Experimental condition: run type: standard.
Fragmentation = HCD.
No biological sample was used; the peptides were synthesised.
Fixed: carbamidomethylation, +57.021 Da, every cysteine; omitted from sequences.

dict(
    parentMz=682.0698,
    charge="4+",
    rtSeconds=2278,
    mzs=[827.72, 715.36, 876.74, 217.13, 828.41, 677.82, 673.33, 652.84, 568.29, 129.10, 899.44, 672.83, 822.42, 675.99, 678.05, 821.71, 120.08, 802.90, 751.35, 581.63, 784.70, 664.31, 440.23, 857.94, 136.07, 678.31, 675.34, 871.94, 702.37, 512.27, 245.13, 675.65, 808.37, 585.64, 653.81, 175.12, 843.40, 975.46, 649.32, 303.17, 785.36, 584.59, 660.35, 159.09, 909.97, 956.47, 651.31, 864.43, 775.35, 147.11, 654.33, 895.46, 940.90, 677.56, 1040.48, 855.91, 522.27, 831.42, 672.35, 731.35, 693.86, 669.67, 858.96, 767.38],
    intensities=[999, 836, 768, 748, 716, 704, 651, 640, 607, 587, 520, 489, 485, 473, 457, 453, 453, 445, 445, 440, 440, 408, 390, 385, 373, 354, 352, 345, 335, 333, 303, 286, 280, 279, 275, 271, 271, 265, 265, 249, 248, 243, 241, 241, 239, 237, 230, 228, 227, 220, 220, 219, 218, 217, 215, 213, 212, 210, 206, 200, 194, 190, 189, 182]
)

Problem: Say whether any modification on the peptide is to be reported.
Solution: No, none.

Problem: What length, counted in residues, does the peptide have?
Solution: The peptide has 22 residues.

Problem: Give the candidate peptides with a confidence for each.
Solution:
* PFECLECGKAFTQNSQLFQHQR - near certain, 99%

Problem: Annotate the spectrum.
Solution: imm. F at 120.08 | y1 at 175.12 | a2 at 217.13 | b2 at 245.13 | y2 at 303.17 | y3 at 440.23 | y8^2 at 522.27 | y4 at 568.29 | prec-H2O^4 at 677.56 | prec-NH3^4 at 677.82 | y11^2 at 693.86 | y5 at 715.36 | y18^3 at 731.35 | y12^2 at 767.38 | y19^3 at 784.70 | y13^2 at 802.90 | b20^3 at 808.37 | y20^3 at 827.72 | y14-H2O^2 at 857.94 | y21^3 at 876.74 | y15^2 at 895.46 | b16-NH3^2 at 940.90 | y16^2 at 975.46

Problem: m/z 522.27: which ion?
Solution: mz=522.27; ion=y8^2; description=the last 8 residues (SQLFQHQR), charge 2+

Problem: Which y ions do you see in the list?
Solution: y1, y2, y3, y4, y5, y8, y11, y12, y13, y15, y16, y18, y19, y20 and y21.

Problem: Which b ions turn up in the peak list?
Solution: b2 and b20.

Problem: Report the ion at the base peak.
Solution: The peak at m/z 827.72 is y20^3: the last 20 residues (ECLECGKAFTQNSQLFQHQR), charge 3+.